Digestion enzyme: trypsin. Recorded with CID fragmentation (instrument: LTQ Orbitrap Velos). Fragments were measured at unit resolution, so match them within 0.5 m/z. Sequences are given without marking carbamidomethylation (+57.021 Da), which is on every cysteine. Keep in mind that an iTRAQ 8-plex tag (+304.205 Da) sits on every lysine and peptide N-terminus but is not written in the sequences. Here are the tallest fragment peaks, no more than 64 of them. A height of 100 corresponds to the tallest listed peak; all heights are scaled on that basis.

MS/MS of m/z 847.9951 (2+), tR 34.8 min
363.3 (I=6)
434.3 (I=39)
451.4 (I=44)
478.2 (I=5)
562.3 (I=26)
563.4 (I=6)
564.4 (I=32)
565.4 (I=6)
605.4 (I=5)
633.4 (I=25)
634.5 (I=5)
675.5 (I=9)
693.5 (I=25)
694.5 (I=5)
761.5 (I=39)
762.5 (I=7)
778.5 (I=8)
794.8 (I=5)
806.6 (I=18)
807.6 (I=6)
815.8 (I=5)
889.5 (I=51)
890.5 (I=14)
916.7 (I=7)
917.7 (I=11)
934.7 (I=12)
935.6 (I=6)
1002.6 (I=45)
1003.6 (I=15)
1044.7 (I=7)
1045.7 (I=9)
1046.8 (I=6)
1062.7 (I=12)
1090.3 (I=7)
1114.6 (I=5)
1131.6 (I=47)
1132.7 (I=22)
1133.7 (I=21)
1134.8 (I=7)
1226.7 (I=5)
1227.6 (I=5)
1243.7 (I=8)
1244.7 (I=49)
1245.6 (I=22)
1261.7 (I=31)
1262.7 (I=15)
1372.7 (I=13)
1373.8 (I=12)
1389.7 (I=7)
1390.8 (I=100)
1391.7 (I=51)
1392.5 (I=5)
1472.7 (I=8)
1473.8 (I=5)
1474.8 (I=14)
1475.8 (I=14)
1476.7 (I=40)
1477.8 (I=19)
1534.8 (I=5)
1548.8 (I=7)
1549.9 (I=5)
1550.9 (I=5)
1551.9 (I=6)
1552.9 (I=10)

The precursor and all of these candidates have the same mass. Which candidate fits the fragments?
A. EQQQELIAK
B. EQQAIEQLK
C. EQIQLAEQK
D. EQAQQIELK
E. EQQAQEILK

Answer D: EQAQQIELK. Matched fragment ions of the b and y series: 6 for A, 11 for B, 8 for C, 16 for D and 12 for E.

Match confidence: 99%
Peak labels:
m/z 889.5: b5
m/z 1244.7: b8
m/z 1131.6: b7
m/z 1002.6: b6
m/z 451.4: y1
m/z 761.5: b4
m/z 434.3: b1
m/z 564.4: y2
m/z 1261.7: y8
m/z 562.3: b2
m/z 693.5: y3
m/z 633.4: b3
m/z 1245.6: b8 iso1
m/z 1132.7: b7 iso1
m/z 1133.7: y7
m/z 806.6: y4
m/z 1262.7: y8 iso1
m/z 1003.6: b6 iso1
m/z 890.5: b5 iso1
m/z 934.7: y5
m/z 1062.7: y6
m/z 917.7: y5-NH3
m/z 675.5: y3-H2O
m/z 1045.7: y6-NH3
m/z 1243.7: y8-H2O
m/z 1134.8: y7 iso1
m/z 916.7: y5-H2O
m/z 762.5: b4 iso1
m/z 1044.7: y6-H2O
m/z 1046.8: y6-NH3 iso1
m/z 565.4: y2 iso1
m/z 935.6: y5 iso1
m/z 807.6: y4 iso1
m/z 563.4: b2 iso1
m/z 694.5: y3 iso1
m/z 605.4: a3
m/z 1227.6: b8-NH3
m/z 1226.7: b8-H2O
m/z 1114.6: b7-NH3
m/z 634.5: b3 iso1